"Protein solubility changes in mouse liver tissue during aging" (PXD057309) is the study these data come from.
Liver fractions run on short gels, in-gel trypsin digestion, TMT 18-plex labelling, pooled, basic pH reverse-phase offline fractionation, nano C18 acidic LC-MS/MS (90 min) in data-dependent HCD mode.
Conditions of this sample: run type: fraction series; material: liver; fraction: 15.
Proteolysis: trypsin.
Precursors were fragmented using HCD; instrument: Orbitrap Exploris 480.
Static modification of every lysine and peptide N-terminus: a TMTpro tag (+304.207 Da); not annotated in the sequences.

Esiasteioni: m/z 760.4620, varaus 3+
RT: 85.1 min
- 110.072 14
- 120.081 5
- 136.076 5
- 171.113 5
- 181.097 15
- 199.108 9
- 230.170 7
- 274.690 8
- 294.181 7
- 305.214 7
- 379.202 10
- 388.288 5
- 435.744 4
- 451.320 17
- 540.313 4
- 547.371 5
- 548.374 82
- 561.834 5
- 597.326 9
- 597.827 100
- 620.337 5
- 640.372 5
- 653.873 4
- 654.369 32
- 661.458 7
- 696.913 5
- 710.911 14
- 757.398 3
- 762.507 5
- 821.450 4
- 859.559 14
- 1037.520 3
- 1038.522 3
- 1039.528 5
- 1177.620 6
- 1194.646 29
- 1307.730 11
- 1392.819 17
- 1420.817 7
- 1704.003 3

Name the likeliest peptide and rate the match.
FRETLQDLLPTLPK
Confidence in the match: 0.99

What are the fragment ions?
b7++ = 597.827; y2 = 548.374; b8++ = 654.369; b7 = 1194.646; y1 = 451.320; a9 = 1392.819; int(PT-H2O) = 181.097; y5 = 859.559; b9++ = 710.911; b8 = 1307.730; int(PT) = 199.108; y2++ = 274.690; b9 = 1420.817; whole tag = 305.214; y3 = 661.458; b7-NH3 = 1177.620; y4 = 762.507; int(PT-CO) = 171.113; imm(F) = 120.081; b6++ = 540.313; b4-NH3 = 821.450

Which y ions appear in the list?
y1, y2, y3, y4 and y5.